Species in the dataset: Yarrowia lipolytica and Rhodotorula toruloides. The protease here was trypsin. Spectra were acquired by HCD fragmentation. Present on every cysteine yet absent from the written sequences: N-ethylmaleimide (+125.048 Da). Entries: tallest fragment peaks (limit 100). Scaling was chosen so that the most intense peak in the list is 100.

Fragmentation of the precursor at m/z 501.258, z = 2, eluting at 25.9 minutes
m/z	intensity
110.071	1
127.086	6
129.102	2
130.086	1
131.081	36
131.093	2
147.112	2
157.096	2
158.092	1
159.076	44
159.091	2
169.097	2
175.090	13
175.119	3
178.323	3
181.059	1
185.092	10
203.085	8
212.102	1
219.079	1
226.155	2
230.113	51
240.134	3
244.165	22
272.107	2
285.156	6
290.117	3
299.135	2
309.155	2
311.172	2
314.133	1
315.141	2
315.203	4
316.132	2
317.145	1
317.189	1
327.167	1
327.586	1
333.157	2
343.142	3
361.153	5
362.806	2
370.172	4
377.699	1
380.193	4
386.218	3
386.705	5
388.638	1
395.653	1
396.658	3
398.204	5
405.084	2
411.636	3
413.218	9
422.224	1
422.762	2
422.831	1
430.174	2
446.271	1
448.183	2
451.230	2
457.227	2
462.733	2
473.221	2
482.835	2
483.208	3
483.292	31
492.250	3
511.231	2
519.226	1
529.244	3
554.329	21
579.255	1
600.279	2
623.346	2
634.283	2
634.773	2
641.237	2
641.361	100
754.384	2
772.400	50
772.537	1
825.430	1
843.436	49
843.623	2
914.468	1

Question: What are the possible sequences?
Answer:
1) SAAMSAPAAPK | 0.99

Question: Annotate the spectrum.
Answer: y7 (641.361) | b3 (230.113) | y8 (772.400) | y9 (843.436) | b2 (159.076) | a2 (131.081) | y5 (483.292) | y2 (244.165) | y6 (554.329) | int(AM-CO) (175.090) | y9-H2O 2+ (413.218) | int(AM) (203.085) | y8 2+ (386.705) | b4 (361.153) | y3 (315.203) | int(APA) (240.134) | precursor-H2O 2+ (492.250) | int(AMS) (290.117) | b4-H2O (343.142) | b5 (448.183) | y1-H2O (129.102) | y8-H2O (754.384) | int(AMS-H2O) (272.107) | y7-H2O (623.346) | int(APAA) (311.172) | a4 (333.157) | y2-H2O (226.155) | b5-H2O (430.174) | int(AP) (169.097) | y1 (147.112) | int(MS) (219.079) | int(SAPA) (327.167) | y9-H2O (825.430) | b3-H2O (212.102) | y10 (914.468) | y8-H2O 2+ (377.699) | b6 (519.226) | y1-NH3 (130.086) | y9 2+ (422.224)

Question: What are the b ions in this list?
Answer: b2, b3, b4, b5 and b6.

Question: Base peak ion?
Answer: m/z 641.361 is labelled y7, which refers to the last 7 residues (SAPAAPK), charge 1+.

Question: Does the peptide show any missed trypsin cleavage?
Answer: Missed sites: 0.

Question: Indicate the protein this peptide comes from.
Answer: Elongation factor 3 (RHTO0S_07e00760g, A0A061AZA9, Rhodotorula toruloides), residues 3 to 13; number of other genes with the same peptide: 1.